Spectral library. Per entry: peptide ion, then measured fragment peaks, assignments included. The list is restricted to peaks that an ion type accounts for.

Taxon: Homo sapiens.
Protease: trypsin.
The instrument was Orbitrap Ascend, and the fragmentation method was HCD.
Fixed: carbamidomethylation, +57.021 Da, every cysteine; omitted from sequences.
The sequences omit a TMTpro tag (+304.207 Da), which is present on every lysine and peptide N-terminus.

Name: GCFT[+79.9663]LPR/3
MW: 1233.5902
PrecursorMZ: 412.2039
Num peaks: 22
120.081 100 immonium F
157.108 2 y1-H2O
158.092 4 y1-NH3
175.119 25 y1
254.161 2 y2-H2O
255.145 20 y2-NH3
272.171 43 y2
305.214 6 tag ion
308.184 1 y5-H3PO4++
334.241 3 a1
362.235 26 b1
368.229 1 y3-NH3
379.545 2 precursor-H3PO4+++
385.255 13 y3
468.292 45 y4-H3PO4
494.272 18 a2
522.266 42 b2
615.361 21 y5-H3PO4
641.340 4 a3
669.334 3 b3
752.372 6 b4-H3PO4
775.390 4 y6-H3PO4
Certainty: 0.99

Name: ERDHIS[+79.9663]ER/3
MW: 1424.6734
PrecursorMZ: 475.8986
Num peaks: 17
158.092 1 y1-NH3
175.119 11 y1
295.682 1 b2++
304.161 2 y2
312.166 1 y5-H3PO4++
353.196 8 b3++
373.182 1 y3-H3PO4
421.725 2 b4++
434.258 1 b1
443.239 100 precursor-H3PO4+++
447.730 2 y7-H3PO4++
486.266 3 y4-H3PO4
512.777 2 b6-H3PO4++
577.303 3 b7-H3PO4++
623.325 9 y5-H3PO4
688.359 1 b3-NH3
738.352 2 y6-H3PO4
Certainty: 0.99

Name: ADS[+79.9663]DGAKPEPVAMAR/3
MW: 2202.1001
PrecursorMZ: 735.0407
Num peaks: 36
175.119 11 y1
227.102 2 internal-PE
229.129 2 y2-NH3
246.156 2 y2
268.165 2 internal-PVA
305.213 4 tag ion
348.256 2 a1
376.251 4 b1
397.207 3 internal-EPVA
448.233 3 y4
491.278 8 b2
560.300 4 b3-H3PO4
561.367 2 internal-GAK
618.348 10 b7-H3PO4++
644.354 17 y6
651.880 5 y9++
667.336 8 b7++
675.327 12 b4-H3PO4
687.399 2 y10++
702.381 100 precursor-H3PO4+++
715.908 33 y11++
729.037 3 precursor-H2O+++
731.395 4 b9-H3PO4++
773.304 6 b4
773.424 5 y12++
780.382 4 b9++
803.386 2 b6-H3PO4
807.933 5 y13-H3PO4++
856.920 2 y13++
864.970 2 b12-H3PO4++
865.444 3 y14-H3PO4++
870.449 33 y8
901.360 2 b6
913.962 1 b12++
1430.817 2 y11
1810.847 2 y14-NH3
Certainty: 0.99

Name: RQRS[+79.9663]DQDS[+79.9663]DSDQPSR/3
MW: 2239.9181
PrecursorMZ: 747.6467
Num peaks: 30
175.119 18 y1
245.124 3 y2-NH3
341.193 3 y3-H2O
342.176 7 y3-NH3
359.203 13 y3
373.241 10 b3++
407.752 7 b4-H3PO4++
461.316 3 b1
465.266 13 b5-H3PO4++
469.251 15 y4-H2O
470.233 12 y4-NH3
487.261 56 y4
514.253 5 b5++
529.293 3 b6-H3PO4++
586.808 18 b7-H3PO4++
635.796 7 b7++
671.311 9 y6-H2O
689.320 23 y6
714.987 59 precursor-H3PO4+++
715.321 100 precursor-H3PO4+++ isotope
727.820 5 b9-H3PO4++
741.971 4 precursor-NH3+++
804.345 6 y7
828.849 12 b11-H3PO4++
873.367 15 y8-H3PO4
892.877 4 b12-H3PO4++
971.351 6 y8
988.393 4 y9-H3PO4
1116.453 7 y10-H3PO4
1231.481 3 y11-H3PO4
Certainty: 0.98

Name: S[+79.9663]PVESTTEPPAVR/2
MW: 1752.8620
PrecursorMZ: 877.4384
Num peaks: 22
169.097 1 internal-PA
175.119 6 y1
266.150 3 internal-PPA
274.187 2 y2
305.215 3 tag ion
522.301 4 y5-NH3
539.329 26 y5
570.358 1 b3-H3PO4
699.401 2 b4-H3PO4
769.420 1 y7
797.375 1 b4
828.445 100 precursor-H3PO4++
868.428 2 precursor-H2O++
870.468 2 y8
957.499 7 y9
1068.538 1 y10-H2O
1086.540 5 y10
1117.566 10 b8-H3PO4
1185.609 2 y11
1215.549 3 b8
1264.642 1 y12-H2O
1282.663 29 y12
Certainty: 0.99